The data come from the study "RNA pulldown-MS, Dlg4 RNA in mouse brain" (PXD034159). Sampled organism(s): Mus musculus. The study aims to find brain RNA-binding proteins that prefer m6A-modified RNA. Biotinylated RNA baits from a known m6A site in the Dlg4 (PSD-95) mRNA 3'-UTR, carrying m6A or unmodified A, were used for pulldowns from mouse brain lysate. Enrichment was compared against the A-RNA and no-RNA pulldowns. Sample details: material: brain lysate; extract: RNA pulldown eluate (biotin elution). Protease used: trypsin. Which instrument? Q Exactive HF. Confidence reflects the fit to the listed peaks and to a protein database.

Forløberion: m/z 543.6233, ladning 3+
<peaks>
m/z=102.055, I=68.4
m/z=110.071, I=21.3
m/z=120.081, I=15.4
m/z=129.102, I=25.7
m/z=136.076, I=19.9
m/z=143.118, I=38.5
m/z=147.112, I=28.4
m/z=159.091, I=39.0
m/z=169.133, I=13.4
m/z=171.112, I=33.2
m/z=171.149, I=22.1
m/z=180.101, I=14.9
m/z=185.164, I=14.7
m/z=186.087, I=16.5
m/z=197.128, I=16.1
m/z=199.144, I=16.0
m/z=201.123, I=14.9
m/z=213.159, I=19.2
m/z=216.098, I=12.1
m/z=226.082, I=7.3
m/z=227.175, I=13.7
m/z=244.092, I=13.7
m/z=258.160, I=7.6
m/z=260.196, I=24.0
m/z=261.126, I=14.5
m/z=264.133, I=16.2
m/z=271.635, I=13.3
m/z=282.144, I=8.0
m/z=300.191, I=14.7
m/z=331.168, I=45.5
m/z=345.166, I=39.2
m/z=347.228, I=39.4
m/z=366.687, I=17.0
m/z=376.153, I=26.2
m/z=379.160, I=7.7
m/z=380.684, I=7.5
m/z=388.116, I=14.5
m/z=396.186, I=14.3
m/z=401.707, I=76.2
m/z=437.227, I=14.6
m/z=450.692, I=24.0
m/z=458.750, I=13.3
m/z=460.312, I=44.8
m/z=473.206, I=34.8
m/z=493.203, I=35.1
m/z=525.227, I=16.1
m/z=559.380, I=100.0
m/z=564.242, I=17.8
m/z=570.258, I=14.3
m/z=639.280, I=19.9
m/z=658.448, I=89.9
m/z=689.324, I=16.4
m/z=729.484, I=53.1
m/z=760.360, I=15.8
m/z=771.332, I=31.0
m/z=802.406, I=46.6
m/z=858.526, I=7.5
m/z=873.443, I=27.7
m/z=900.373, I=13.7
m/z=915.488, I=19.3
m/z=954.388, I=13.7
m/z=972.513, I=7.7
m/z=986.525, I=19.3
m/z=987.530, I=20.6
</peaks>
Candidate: LM[+15.9949]DPPSNEAVVLSIK (prob. 99%)
Modifications: oxidation on M2; Molecular formula: C71H121N17O24S; Calculated monoisotopic mass: 1627.8491 Da; Precursor error: -0.6 ppm; Cleavages seen: 12 of 14; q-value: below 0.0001; Protein's organism: Mus musculus; Neutral mass: 1627.848 Da; Residues whose order the peaks leave open: L1-M2, S6-N7
What each peak is:
<peaks>
m/z=102.055, I=68.4 <imm(E)>
m/z=110.071, I=21.3 <?>
m/z=120.081, I=15.4 <?>
m/z=129.102, I=25.7 <y1-H2O>
m/z=136.076, I=19.9 <?>
m/z=143.118, I=38.5 <?>
m/z=147.112, I=28.4 <y1>
m/z=159.091, I=39.0 <?>
m/z=169.133, I=13.4 <?>
m/z=171.112, I=33.2 <?>
m/z=171.149, I=22.1 <?>
m/z=180.101, I=14.9 <?>
m/z=185.164, I=14.7 <?>
m/z=186.087, I=16.5 <?>
m/z=197.128, I=16.1 <b2-CH4SO>
m/z=199.144, I=16.0 <?>
m/z=201.123, I=14.9 <?>
m/z=213.159, I=19.2 <?>
m/z=216.098, I=12.1 <?>
m/z=226.082, I=7.3 <?>
m/z=227.175, I=13.7 <?>
m/z=244.092, I=13.7 <?>
m/z=258.160, I=7.6 <?>
m/z=260.196, I=24.0 <y2>
m/z=261.126, I=14.5 <b2>
m/z=264.133, I=16.2 <internal PPS-H2O>
m/z=271.635, I=13.3 <?>
m/z=282.144, I=8.0 <internal PPS>
m/z=300.191, I=14.7 <internal VLS>
m/z=331.168, I=45.5 <?>
m/z=345.166, I=39.2 <?>
m/z=347.228, I=39.4 <y3>
m/z=366.687, I=17.0 <?>
m/z=376.153, I=26.2 <b3>
m/z=379.160, I=7.7 <?>
m/z=380.684, I=7.5 <?>
m/z=388.116, I=14.5 <?>
m/z=396.186, I=14.3 <internal PPSN>
m/z=401.707, I=76.2 <?>
m/z=437.227, I=14.6 <?>
m/z=450.692, I=24.0 <?>
m/z=458.750, I=13.3 <?>
m/z=460.312, I=44.8 <y4>
m/z=473.206, I=34.8 <b4>
m/z=493.203, I=35.1 <?>
m/z=525.227, I=16.1 <internal PPSNE>
m/z=559.380, I=100.0 <y5>
m/z=564.242, I=17.8 <?>
m/z=570.258, I=14.3 <b5>
m/z=639.280, I=19.9 <b6-H2O>
m/z=658.448, I=89.9 <y6>
m/z=689.324, I=16.4 <?>
m/z=729.484, I=53.1 <y7>
m/z=760.360, I=15.8 <?>
m/z=771.332, I=31.0 <b7>
m/z=802.406, I=46.6 <?>
m/z=858.526, I=7.5 <y8>
m/z=873.443, I=27.7 <?>
m/z=900.373, I=13.7 <b8>
m/z=915.488, I=19.3 <?>
m/z=954.388, I=13.7 <b9-NH3>
m/z=972.513, I=7.7 <?>
m/z=986.525, I=19.3 <?>
m/z=987.530, I=20.6 <?>
</peaks>